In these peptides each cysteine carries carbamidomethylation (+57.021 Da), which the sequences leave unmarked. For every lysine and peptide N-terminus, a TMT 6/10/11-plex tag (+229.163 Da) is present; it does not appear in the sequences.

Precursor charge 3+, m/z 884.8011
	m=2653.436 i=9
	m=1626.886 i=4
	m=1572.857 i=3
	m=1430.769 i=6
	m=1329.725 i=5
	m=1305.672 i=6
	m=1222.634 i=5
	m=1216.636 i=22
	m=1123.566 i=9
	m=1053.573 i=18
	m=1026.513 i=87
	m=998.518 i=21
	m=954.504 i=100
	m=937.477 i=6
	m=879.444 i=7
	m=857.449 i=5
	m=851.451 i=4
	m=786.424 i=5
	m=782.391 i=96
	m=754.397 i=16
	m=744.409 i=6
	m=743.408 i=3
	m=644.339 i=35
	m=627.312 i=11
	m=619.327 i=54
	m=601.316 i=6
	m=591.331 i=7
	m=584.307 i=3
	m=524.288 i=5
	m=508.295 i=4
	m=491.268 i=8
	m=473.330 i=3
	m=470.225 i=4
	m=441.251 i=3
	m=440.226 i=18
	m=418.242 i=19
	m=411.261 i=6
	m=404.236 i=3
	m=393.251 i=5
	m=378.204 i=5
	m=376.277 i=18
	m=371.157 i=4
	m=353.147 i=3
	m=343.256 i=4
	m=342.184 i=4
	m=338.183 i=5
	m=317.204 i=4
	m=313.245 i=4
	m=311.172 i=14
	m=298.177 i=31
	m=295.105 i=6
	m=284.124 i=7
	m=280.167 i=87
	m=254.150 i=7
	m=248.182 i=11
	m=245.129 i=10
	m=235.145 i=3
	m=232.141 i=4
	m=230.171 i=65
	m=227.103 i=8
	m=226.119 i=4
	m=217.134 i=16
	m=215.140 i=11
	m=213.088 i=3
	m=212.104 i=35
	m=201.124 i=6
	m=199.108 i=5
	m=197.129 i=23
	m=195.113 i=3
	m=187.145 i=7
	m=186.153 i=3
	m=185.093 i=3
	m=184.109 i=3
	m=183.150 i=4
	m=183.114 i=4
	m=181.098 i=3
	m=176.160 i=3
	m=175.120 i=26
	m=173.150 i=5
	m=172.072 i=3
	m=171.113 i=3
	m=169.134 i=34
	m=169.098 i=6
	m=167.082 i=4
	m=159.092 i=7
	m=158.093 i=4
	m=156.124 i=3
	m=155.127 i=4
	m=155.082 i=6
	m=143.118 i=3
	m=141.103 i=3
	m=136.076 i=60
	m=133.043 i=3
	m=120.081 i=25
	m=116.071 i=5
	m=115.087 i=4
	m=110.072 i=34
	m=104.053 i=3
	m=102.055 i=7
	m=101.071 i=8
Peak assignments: y1 +R at 175.120, y4 +GSV at 418.242, y6 +PE at 644.339, y7 +V at 743.408, y8 +N at 857.449, y9 +P at 954.504, y10 +V at 1053.573, y11 +Y at 1216.636, y12 +L at 1329.725, y13 +T at 1430.769, y15 +PV at 1626.886, b1 +S at 317.204, b2 +S at 404.236, b3 +S at 491.268, b4 +Q at 619.327, b5 +Y at 782.391, b6 +P at 879.444, b7 +F at 1026.513, b8 +P at 1123.566, b9 +V at 1222.634, y1-17 at 158.093, y6-17 at 627.312, y9-17 at 937.477, b4-18 at 601.316, b10-18 at 1305.672, a4 at 591.331, a5 at 754.397, a6 at 851.451, a7 at 998.518, internal PV-28 at 169.134, internal VT-18 at 183.114, internal PN-28 at 184.109, internal TL-28 at 187.145, internal PV at 197.129, internal PE-28 at 199.108, internal VT at 201.124, internal PN at 212.104, internal TL at 215.140, internal PF-28 at 217.134, internal PE at 227.103, internal PF at 245.129, internal PVT-18 at 280.167, internal PEG at 284.124, internal PVT at 298.177, internal VPN at 311.172, internal PFP at 342.184, internal PEGS at 371.157, internal TLY at 378.204, internal PVTL at 411.261, internal PFPV at 441.251, internal PEGSV at 470.225, Q immonium at 101.071, E immonium at 102.055, F immonium at 120.081, Y immonium at 136.076, whole tag at 230.171
Possible sequences:
  SSSQYPFPVTLYVPNVPEGSVR (confident)
Modified residues: only the fixed ones
Elemental formula: C119[13C]4H187N28[15N]O36
Precursor error: +0.6 ppm
Backbone bonds with an ion: 18 of 21
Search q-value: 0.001
Species: Homo sapiens
Observed mass: 2651.381 Da

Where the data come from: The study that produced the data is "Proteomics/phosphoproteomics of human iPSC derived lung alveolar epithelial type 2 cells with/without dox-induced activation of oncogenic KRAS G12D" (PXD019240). Species: Homo sapiens. Conditions of this sample: strain: iPSC line with NKX2-1 GFP and SFTPC tdTomato reporters; material: iPSC-derived alveolar epithelial type 2 cells; genotype: doxycycline-inducible KRAS G12D in AAVS1; extract: whole proteome; tmt mix: doxycycline vs vehicle. Proteolytic enzyme: trypsin. The mass spectrometer used for acquisition was Q Exactive HF-X. Charge deconvolution was applied to those fragments whose charge was readable.